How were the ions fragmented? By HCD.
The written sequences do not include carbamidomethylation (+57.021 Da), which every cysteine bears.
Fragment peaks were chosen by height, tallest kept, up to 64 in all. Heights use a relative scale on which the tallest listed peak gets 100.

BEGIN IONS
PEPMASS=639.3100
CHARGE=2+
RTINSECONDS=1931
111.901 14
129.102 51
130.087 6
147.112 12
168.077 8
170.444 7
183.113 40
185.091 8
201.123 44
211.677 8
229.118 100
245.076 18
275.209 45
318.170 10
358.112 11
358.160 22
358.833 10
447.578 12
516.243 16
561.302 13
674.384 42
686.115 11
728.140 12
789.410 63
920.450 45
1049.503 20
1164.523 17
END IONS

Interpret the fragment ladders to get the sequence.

Neutral precursor mass: 1276.605 Da, from m/z 639.3100 at charge 2+.

Reading from the C-terminal end, the y series starts at water plus a proton (19.018):
y1 147.112: +128.094 = K
y2 275.209: +128.097 = K
y ion 561.302: +286.093 = an unresolved gap
y ion 674.384: +113.082 = L/I
y ion 789.410: +115.026 = D
y ion 920.450: +131.040 = M
y ion 1049.503: +129.053 = E
y ion 1164.523: +115.020 = D
From the end of the y ladder to the whole peptide (MH+): 113.09 = L/I

From a start of one proton (1.007), the b ions read from the N-terminal end:
b2 229.118: +228.111 = a mass that would fit D + L/I, or E + V, or M + P
b3 358.160: +129.042 = E

Sequence with mass gaps: LDEMDL[286.093]KK. Leu and Ile weigh the same, so both are written L.

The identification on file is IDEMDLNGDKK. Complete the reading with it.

NGD weighs 286.091, for the gap of 286.093.
Its calculated mass is 1276.597 Da, and the precursor gives 1276.605.

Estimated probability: 0.90
Interpreted peaks: 147.11 [y1], 275.21 [y2], 561.30 [y5], 674.38 [y6], 789.41 [y7], 920.45 [y8], 1049.50 [y9], 1164.52 [y10], 229.12 [b2], 358.16 [b3], 129.10 [y1-18], 130.09 [y1-17], 516.24 [y9-18^2+], 201.12 [a2], 245.08 [internal DE]